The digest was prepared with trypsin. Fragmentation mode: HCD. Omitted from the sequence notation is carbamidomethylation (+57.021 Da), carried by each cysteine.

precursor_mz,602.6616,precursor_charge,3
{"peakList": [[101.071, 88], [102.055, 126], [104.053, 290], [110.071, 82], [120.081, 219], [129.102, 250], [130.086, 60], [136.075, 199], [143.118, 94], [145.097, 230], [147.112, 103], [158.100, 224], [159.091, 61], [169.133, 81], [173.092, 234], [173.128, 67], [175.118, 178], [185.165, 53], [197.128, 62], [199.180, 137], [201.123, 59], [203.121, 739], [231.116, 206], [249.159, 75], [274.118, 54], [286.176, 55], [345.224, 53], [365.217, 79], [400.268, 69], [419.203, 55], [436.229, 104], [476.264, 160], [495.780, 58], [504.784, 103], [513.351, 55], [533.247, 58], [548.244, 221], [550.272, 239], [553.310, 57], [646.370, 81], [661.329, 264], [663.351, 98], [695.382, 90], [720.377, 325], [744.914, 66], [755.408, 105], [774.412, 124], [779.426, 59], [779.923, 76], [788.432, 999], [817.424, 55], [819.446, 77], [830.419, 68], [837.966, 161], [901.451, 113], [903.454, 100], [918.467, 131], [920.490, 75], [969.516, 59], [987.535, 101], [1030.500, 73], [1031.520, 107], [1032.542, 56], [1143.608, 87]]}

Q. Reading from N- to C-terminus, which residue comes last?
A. Residue: arginine (R).

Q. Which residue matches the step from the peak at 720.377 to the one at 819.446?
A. Gap of 99.069 observed, consistent with residue mass 99.068 for valine (V).

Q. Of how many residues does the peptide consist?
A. Residue count: 17.

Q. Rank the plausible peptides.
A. MVSVARELTVGINGFGR - 99%

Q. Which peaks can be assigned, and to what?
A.
788.432 y15^2+
203.121 a2
720.377 y7
104.053 M immonium
550.272 y5
120.081 F immonium
231.116 b2
175.118 y1
837.966 y16^2+
102.055 E immonium
436.229 y4
987.535 b9
663.351 y6
695.382 y13^2+
1143.608 b11
819.446 y8
779.923 y15-17^2+
920.490 y9
173.128 internal TV-28
744.914 y14^2+
779.426 y15-18^2+
201.123 internal TV
969.516 b9-18
533.247 y5-17
419.203 y4-17
286.176 internal VSV

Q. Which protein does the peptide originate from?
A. Glyceraldehyde-3-phosphate dehydrogenase, testis-specific (GAPDHS, O14556), residues 69 to 85.